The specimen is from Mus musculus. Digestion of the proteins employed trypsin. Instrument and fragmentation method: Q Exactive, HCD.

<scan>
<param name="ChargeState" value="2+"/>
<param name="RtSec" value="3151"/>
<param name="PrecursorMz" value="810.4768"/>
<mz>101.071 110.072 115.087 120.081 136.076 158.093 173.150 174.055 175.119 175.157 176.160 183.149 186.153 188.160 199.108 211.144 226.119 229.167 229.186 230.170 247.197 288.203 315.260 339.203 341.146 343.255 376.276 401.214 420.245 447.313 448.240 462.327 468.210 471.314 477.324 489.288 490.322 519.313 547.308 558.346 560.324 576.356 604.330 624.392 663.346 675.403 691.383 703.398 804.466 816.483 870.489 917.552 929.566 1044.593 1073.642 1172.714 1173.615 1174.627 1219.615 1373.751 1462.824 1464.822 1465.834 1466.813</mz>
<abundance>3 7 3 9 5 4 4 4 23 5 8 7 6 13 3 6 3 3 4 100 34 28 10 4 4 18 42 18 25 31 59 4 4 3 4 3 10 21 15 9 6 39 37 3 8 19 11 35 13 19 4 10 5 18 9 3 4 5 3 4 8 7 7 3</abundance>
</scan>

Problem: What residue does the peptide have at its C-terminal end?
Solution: K = lysine.

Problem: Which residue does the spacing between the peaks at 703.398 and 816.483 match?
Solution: The residue mass of leucine or isoleucine (L/I) is 113.084, which matches the gap of 113.085.

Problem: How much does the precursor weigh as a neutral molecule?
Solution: 1618.939 Da, the result of (m/z minus 1.00728) times 2.

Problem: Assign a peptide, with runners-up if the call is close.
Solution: [TMT6plex]-W[Dioxidation]VGVILDEAK[TMT6plex]
Confidence: 0.90

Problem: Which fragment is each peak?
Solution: 230.170 (whole tag), 376.276 (y1), 420.245 (a1), 447.313 (y2), 448.240 (b1), 519.313 (a2), 547.308 (b2), 558.346 (y3-H2O), 576.356 (y3), 604.330 (b3), 675.403 (a4), 691.383 (y4), 703.398 (b4), 804.466 (y5), 816.483 (b5), 917.552 (y6), 929.566 (b6), 1044.593 (b7), 1073.642 (y8), 1172.714 (y9)

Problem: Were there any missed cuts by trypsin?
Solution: Missed cleavages: none.

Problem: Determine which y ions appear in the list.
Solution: y1, y2, y3, y4, y5, y6, y8 and y9.

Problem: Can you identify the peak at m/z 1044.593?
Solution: Ion: b7. m/z: 1044.593. Corresponds to the first 7 residues (WVGVILD), charge 1+.

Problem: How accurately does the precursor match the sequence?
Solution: The m/z should be 810.4741 in theory, so the error is +3.4 ppm.